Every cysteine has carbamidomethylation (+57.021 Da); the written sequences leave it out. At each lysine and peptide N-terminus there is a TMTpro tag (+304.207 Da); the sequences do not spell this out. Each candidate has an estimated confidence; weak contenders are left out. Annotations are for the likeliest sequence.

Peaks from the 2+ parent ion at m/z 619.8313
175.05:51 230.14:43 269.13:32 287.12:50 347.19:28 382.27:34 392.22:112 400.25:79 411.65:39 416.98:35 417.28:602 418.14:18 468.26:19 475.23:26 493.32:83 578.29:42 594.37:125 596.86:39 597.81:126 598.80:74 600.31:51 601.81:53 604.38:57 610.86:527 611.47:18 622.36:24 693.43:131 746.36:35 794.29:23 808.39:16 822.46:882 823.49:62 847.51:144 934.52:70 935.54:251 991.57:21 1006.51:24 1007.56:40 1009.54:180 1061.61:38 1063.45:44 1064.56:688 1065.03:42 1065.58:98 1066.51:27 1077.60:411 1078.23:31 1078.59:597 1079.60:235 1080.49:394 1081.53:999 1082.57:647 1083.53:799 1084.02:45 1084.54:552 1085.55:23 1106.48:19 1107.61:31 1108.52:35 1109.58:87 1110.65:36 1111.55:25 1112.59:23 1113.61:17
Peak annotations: y1 +R (175.05); y3 +LE (417.28); y6 +EAE (746.36); y7 +T (847.51); b1 +S (392.22); b2 +T (493.32); b3 +E (622.36); b4 +A (693.43); b5 +E (822.46); b6 +L (935.54); b7 +E (1064.56); y2-17 (287.12); y3-17 (400.25); y5-17 (600.31); b2-18 (475.23); b3-18 (604.38); a3 (594.37); precursor-18^2 (610.86); y3 isotope (418.14); b5 isotope (823.49)
Interpretation: STEAELER, 0.99
Calculated monoisotopic mass: 1237.6475 Da | Intensity explained: 39% | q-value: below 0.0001 | Protein: Transaldolase (tal, A0A291Q5R4) | Location: 359-366 | Organism: Streptomyces formicae | Neutral mass: 1237.648 Da | Order not fixed by the main ion series: none

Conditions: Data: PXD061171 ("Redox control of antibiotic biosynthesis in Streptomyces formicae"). Species of origin: Streptomyces formicae. Sample conditions: material: whole-cell biomass; medium: SFM agar; time: 5 days growth. Proteins were digested with trypsin. Peptides were fragmented with CID and the spectra were recorded on Orbitrap Eclipse. Low-resolution MS/MS; allow 0.5 m/z on fragment masses.